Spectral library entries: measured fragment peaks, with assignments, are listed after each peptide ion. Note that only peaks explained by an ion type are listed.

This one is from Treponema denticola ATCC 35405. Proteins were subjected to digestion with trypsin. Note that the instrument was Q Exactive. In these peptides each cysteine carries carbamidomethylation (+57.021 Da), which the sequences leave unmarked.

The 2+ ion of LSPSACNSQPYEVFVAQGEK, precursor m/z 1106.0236
<peaks>
129.102 ... 1141 y1-H2O
147.113 ... 1277 y1
157.097 ... 1141 int SP-CO
167.082 ... 1802 int SP-H2O
185.092 ... 1930 int SP
232.075 ... 867 int AC
238.119 ... 2844 int PSA-H2O
256.129 ... 1769 int PSA
261.123 ... 989 int PY
275.081 ... 1454 int CN
333.177 ... 3604 y3
362.113 ... 844 int CNS
390.166 ... 3330 int PYE
416.160 ... 1998 int PSAC
443.225 ... 1191 y4-H2O
444.209 ... 1934 y4-NH3
461.237 ... 2798 y4
489.235 ... 2554 int PYEV
530.204 ... 1467 int PSACN
532.273 ... 7812 y5
617.232 ... 1337 int PSACNS
631.341 ... 3364 y6
636.303 ... 2512 int PYEVF
735.372 ... 1389 int PYEVFV
778.410 ... 5239 y7
877.478 ... 2222 y8
1006.522 ... 1278 y9
1169.583 ... 825 y10
1266.637 ... 10000 y11
1377.670 ... 1155 y12-NH3
1481.730 ... 1203 y13
1595.772 ... 842 y14
</peaks>
Confidence in the match: confident, 99%